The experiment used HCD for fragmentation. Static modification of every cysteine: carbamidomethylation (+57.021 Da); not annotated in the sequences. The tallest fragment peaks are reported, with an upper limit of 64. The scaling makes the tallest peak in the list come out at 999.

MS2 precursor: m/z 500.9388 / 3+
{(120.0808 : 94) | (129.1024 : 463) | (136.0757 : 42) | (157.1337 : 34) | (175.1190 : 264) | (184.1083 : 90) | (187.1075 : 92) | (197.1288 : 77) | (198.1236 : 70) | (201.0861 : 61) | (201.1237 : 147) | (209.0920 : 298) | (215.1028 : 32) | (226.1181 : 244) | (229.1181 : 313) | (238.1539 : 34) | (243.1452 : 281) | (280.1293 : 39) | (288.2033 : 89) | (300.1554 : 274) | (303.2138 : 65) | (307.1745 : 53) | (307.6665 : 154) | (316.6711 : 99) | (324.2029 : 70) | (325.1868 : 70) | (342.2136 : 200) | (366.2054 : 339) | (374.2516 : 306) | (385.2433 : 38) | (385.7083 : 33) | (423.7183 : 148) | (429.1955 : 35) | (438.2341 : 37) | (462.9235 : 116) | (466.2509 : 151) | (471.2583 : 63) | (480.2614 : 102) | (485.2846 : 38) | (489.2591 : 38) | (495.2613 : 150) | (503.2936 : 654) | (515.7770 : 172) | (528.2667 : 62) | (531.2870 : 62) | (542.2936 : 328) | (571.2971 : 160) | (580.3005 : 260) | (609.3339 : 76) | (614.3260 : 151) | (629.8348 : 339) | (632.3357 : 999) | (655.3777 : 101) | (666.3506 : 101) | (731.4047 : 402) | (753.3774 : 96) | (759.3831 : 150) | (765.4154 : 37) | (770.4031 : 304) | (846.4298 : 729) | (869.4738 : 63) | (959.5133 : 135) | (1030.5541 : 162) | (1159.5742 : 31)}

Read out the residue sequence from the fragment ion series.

The precursor has m/z 500.9388 and charge 3+, which gives a neutral mass of 1499.795 Da.

We read the y series from the C-terminus, starting from water plus a proton (19.018):
y1 175.1190: +156.1012 = R
y2 303.2138: +128.0948 = K
y3 374.2516: +71.0378 = A
y4 503.2936: +129.0420 = E
y5 632.3357: +129.0421 = E
y6 731.4047: +99.0690 = V
y7 846.4298: +115.0251 = D
y8 959.5133: +113.0835 = L/I
y9 1030.5541: +71.0408 = A
Gap from the last y ion to MH+: 470.25 = unidentified residues

b series read N-terminus first; origin at a proton (1.007):
b2 243.1452: +242.1379 = tentatively E + L/I, or K + N, order unknown
b3 342.2136: +99.0684 = V
b4 471.2583: +129.0447 = E
b5 542.2936: +71.0353 = A
b6 655.3777: +113.0841 = L/I
b7 770.4031: +115.0254 = D
b8 869.4738: +99.0707 = V

Putting the steps together: [242.1379]VEALDVEEAKR. This is not a full sequence. Leu and Ile weigh the same, so both are written L.

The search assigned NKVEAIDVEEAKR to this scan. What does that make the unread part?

242.1379 = NK (calculated 242.138)
Total: 1499.794 Da calculated, 1499.795 Da from the precursor.

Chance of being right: 99%
Annotation: y1 (175.12), y2 (303.21), y3 (374.25), y4 (503.29), y5 (632.34), y5^2+ (316.67), y6 (731.40), y6^2+ (366.21), y7 (846.43), y7^2+ (423.72), y8 (959.51), y8^2+ (480.26), y9 (1030.55), y9^2+ (515.78), y10^2+ (580.30), y11^2+ (629.83), y12^3+ (462.92), b2 (243.15), b3 (342.21), b4 (471.26), b5 (542.29), b6 (655.38), b7 (770.40), b7^2+ (385.71), b8 (869.47), y4-H2O (485.28), y5-H2O (614.33), y5-H2O^2+ (307.67), y10-H2O^2+ (571.30), b2-NH3 (226.12), b3-H2O (324.20), b3-NH3 (325.19), b7-NH3 (753.38), precursor-NH3^3+ (495.26), DV-CO internal (187.11), EA internal (201.09), VE-CO internal (201.12), DV internal (215.10), VE internal (229.12), VEA internal (300.16), EAID internal (429.20)